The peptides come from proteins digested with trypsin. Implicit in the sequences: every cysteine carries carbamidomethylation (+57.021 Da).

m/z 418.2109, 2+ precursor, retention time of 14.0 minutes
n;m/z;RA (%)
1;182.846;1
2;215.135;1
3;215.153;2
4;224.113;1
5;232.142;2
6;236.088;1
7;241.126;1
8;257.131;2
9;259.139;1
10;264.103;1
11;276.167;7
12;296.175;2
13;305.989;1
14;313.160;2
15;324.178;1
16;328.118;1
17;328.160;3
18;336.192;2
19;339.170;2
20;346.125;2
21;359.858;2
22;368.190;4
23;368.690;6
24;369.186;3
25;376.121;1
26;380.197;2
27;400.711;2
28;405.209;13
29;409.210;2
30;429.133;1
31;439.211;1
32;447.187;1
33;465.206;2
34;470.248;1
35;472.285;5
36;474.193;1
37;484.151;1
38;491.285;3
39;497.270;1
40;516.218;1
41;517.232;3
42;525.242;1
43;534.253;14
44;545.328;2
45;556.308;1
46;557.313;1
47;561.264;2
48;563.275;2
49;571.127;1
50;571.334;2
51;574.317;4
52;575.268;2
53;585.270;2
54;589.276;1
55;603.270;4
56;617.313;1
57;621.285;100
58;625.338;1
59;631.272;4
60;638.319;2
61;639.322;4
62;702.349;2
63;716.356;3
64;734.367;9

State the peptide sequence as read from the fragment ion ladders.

The 2+ precursor ion, m/z 418.2109, has neutral mass 834.407 Da.

The y ladder begins at 19.018 (water plus a proton) and is read from the C-terminus:
y2 276.167: +257.149 = a gap that could be E + K, or R + T
y3 405.209: +129.042 = E
y4 534.253: +129.044 = E
y5 621.285: +87.032 = S
y6 734.367: +113.082 = L/I
What is left from the last y ion to MH+: 101.05 = T

Result: TLSEE[257.149], incomplete where a mass is shown. Leu and Ile weigh the same, so both are written L.

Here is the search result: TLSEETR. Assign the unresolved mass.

The gap of 257.149 is TR, calculated 257.149.
Calculated mass 834.408 Da; observed 834.407 Da.

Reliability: 99%
Marked peaks:
y_2-NH3: 259.139
y_2: 276.167
internal-SEE: 346.125
y_3: 405.209
prec-H2O++: 409.210
y_4: 534.253
y_5-H2O: 603.270
y_5: 621.285
y_6-H2O: 716.356
y_6: 734.367